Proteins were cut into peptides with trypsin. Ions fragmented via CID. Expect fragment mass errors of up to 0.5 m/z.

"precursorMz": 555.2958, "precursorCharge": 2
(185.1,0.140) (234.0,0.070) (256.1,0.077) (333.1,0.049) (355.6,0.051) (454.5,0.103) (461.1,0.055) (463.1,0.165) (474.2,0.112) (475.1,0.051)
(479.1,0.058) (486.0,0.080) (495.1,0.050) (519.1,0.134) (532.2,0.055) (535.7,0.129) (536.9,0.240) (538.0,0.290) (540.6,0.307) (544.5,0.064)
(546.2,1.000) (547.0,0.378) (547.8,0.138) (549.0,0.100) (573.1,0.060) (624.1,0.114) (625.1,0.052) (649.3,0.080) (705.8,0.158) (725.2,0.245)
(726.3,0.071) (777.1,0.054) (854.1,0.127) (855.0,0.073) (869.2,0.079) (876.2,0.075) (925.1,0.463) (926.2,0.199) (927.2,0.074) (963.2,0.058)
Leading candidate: ALAETYQVSK (confident)
Bonds covered: 8 of 9 | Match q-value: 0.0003 | Measured neutral mass: 1108.577 Da | Residues the ladder does not order: A1-L2
Assignments:
(185.1,0.140)(b2+) (234.0,0.070)(y2+) (256.1,0.077)(b3+) (333.1,0.049)(y3+) (355.6,0.051)(?) (454.5,0.103)(?) (461.1,0.055)(y4+) (463.1,0.165)(y8++) (474.2,0.112)(?) (475.1,0.051)(?)
(479.1,0.058)(?) (486.0,0.080)(b5+) (495.1,0.050)(?) (519.1,0.134)(?) (532.2,0.055)(?) (535.7,0.129)(?) (536.9,0.240)(?) (538.0,0.290)(?) (540.6,0.307)(?) (544.5,0.064)(?)
(546.2,1.000)(parent-H2O++) (547.0,0.378)(?) (547.8,0.138)(?) (549.0,0.100)(?) (573.1,0.060)(?) (624.1,0.114)(y5+) (625.1,0.052)(y5+ 13C) (649.3,0.080)(b6+) (705.8,0.158)(?) (725.2,0.245)(y6+)
(726.3,0.071)(y6+ 13C) (777.1,0.054)(b7+) (854.1,0.127)(y7+) (855.0,0.073)(y7+ 13C) (869.2,0.079)(?) (876.2,0.075)(b8+) (925.1,0.463)(y8+) (926.2,0.199)(y8+ 13C) (927.2,0.074)(?) (963.2,0.058)(b9+)